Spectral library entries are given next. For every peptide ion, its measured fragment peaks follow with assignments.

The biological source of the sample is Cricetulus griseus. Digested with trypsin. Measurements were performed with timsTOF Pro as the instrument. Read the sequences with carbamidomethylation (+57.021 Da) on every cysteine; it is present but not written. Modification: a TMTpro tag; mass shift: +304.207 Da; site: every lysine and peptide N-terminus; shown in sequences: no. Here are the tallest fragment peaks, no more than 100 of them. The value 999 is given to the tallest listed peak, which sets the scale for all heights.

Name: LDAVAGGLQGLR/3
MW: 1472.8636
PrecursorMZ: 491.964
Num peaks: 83
101.07 97 Q immonium
109.09 43
113.08 70
116.07 31
141.07 52
143.12 234
145.07 45
152.61 46
158.09 149 y1-NH3
162.10 20
168.08 44
171.12 21
173.15 71
175.12 104 y1
176.16 29
182.13 49
183.08 32
186.15 17
190.17 31
192.01 28
211.18 24
219.14 51
223.18 85
229.17 39
238.16 22
240.10 26
248.20 10
251.25 460
255.25 594
259.26 815
261.27 882
265.29 999
271.18 21 y2-NH3
283.18 43
296.21 34
311.22 36
325.09 18
328.21 18
339.26 45
345.22 94 y3
354.13 21
359.17 10
369.19 21
380.20 12
389.30 40
396.23 52
405.32 38
418.30 42 b1
420.86 11
423.22 51
433.30 28
438.25 54
442.86 14
451.32 59
453.17 35
457.26 33
461.34 39
473.28 71 y4
521.29 13
527.30 34
532.33 76
533.33 713 b2
576.36 73 a3
578.37 24
586.36 72 y5
591.34 15
604.36 240 b3
640.28 23
643.39 47 y6
657.42 61
664.36 12
677.42 30
682.40 16
689.34 12
700.40 317 y7
703.45 52
736.41 23
754.42 13 y8-NH3
771.45 278 y8
772.44 74
779.60 106
828.50 27
1223.15 14
Confidence in the match: almost certain

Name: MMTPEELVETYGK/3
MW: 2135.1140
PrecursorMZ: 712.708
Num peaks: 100
102.06 65 E immonium
120.08 147
136.08 287 Y immonium
137.08 48
140.08 74
175.15 54
183.14 37
199.11 188
201.12 40
213.08 27
227.10 94
229.12 25
237.12 25
253.24 725
255.25 817
259.26 888
263.28 999
265.28 956
305.22 67
311.16 40
312.16 18
317.17 71
330.15 22 MTP internal
333.16 42
341.21 41
347.19 43
356.14 62 PEE internal
360.20 33
369.21 82
371.26 35
383.20 17
388.29 18
408.26 41 a1
418.30 24
420.20 17
429.18 35
436.26 105 b1
441.23 30
447.73 60
449.19 15
450.31 14
451.32 100 y1
459.32 33
489.32 30
491.18 15
503.24 28
508.34 389 y2
540.30 36
549.29 15
562.83 32
566.29 17
567.29 177 b2
604.36 29
624.32 36
634.37 16
640.34 27 a3
645.46 16
650.33 142 b3-H2O
657.36 20
667.34 24
668.34 828 b3
670.34 39
671.40 271 y3
690.44 14
702.38 16
714.34 23
745.42 52
747.38 55 b4-H2O
771.45 27
772.45 183 y4
789.43 16
833.46 15
849.43 14
865.45 22
866.44 68 a5
871.51 14
874.49 18
883.48 79 y5-H2O
894.44 345 b5
896.44 14
901.49 161 y5
903.49 26
944.59 20
977.49 19
979.49 69
982.53 16
992.59 17
995.49 20 a6
1000.56 36 y6
1005.46 23 b6-H2O
1023.48 679 b6
1025.50 38
1037.55 15
1135.58 30
1136.56 86 b7
1149.61 23
1407.77 24
1631.89 19
1684.89 15
1690.92 19
Confidence in the match: almost certain